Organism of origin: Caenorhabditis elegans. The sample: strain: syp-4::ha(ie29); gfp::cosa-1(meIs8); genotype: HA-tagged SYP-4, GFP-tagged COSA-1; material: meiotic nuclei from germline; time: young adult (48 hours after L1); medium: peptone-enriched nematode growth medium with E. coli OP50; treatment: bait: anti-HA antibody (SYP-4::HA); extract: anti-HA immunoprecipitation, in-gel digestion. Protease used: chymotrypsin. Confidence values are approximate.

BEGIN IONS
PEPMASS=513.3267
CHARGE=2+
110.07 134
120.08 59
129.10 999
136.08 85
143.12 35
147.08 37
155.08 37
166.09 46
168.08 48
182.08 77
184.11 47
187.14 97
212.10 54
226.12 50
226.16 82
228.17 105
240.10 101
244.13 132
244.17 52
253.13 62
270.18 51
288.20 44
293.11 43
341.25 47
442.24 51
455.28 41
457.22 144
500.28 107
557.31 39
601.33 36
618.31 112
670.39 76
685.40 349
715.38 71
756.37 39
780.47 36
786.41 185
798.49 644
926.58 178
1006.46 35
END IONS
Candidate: VKIGDRLPK - near certain
Error: -0.5 ppm; Explained intensity: 55%; Backbone bonds with an ion: 4 of 8; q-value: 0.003; Measured neutral mass: 1024.639 Da; Specificity: one end was not made by the enzyme; Order not fixed by the main ion series: G4-L7, P8-K9
Annotation: y1-H2O (129.10), y7 (798.49), y6 (685.40), y8 (926.58), b2 (228.17), y2-H2O (226.16), y2 (244.17), IGDR internal (442.24), b3 (341.25), y8-NH3++ (455.28), y7-H2O (780.47)